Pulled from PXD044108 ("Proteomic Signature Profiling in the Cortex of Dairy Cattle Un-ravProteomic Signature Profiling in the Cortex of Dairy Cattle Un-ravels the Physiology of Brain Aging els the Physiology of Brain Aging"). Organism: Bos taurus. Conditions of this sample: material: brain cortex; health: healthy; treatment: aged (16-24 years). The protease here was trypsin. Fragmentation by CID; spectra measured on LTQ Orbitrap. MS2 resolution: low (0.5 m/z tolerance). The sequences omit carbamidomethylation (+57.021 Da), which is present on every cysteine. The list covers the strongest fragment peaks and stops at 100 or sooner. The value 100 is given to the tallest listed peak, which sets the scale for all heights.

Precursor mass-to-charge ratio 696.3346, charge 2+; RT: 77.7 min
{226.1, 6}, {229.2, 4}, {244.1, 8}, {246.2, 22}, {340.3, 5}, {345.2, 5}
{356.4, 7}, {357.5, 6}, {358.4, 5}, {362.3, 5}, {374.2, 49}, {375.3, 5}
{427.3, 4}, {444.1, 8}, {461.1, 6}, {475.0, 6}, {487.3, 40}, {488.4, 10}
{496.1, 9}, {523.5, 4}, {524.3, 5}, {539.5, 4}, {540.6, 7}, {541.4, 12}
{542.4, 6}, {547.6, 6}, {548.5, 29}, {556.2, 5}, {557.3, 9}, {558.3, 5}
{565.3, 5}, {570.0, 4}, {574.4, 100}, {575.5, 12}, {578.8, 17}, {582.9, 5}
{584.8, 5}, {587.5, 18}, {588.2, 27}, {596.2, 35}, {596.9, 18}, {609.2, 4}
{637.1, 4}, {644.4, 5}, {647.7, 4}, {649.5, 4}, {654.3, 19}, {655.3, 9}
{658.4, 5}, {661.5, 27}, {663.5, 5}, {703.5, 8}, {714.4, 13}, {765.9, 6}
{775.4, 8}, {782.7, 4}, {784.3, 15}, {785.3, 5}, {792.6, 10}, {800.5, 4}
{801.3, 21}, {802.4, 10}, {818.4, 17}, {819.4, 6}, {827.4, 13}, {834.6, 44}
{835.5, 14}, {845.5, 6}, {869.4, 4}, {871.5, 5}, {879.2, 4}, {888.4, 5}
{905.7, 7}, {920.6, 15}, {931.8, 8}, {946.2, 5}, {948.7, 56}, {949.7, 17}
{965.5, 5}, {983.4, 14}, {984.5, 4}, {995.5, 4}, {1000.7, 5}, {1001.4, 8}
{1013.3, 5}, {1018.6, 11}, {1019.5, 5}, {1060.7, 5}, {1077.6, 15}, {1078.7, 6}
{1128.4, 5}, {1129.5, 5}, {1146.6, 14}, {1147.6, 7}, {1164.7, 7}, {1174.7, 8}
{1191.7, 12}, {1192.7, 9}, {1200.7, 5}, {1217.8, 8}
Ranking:
- SLNENMESLQAR	99%
Chemical formula: C55H94N18O22S
Calculated monoisotopic mass: 1390.6511 Da
Error: +2.6 ppm
From protein: Spectrin alpha chain, erythrocytic 1 (SPTA1, F1MMQ8)
Protein positions: 875-886
Protein's organism: Bos taurus
Order not shown by the fragments: S1-L2, A11-R12
Peak annotations: 229.2: y(2)-17, 246.2: y(2), 374.2: y(3), 375.3: y(3) M+1, 427.3: b(4)-17, 444.1: b(4), 487.3: y(4), 488.4: y(4) M+1, 541.4: b(5)-17, 557.3: y(5)-17, 574.4: y(5), 575.5: y(5) M+1, 596.2: y(10)^2+, 703.5: y(6), 800.5: b(7)-18, 801.3: b(7)-17, 802.4: b(7)-17 M+1, 818.4: b(7), 819.4: b(7) M+1, 834.6: y(7), 835.5: y(7) M+1, 888.4: b(8)-17, 948.7: y(8), 949.7: y(8) M+1, 1001.4: b(9)-17, 1018.6: b(9), 1019.5: b(9) M+1, 1077.6: y(9), 1078.7: y(9) M+1, 1129.5: b(10)-17, 1146.6: b(10), 1147.6: b(10) M+1, 1191.7: y(10), 1192.7: y(10) M+1